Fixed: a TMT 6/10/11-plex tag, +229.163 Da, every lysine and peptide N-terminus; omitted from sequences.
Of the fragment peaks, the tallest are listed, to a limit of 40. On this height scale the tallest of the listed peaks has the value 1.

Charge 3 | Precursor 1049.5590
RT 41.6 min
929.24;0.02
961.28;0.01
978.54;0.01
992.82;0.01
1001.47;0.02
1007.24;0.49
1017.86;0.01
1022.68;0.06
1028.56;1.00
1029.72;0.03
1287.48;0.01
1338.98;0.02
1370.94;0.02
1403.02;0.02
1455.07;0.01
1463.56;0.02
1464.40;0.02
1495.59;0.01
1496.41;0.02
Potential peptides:
  IQASTM[Oxidation]AFKQM[Oxidation]EQISQFLQAAER 0.60
  anything else 0.40
Marked peaks: no ion series assigned

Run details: Organism of origin: Homo sapiens. The digesting enzyme was trypsin. Data were collected with CID fragmentation on Orbitrap Fusion Lumos. Fragment tolerance: 0.5 m/z.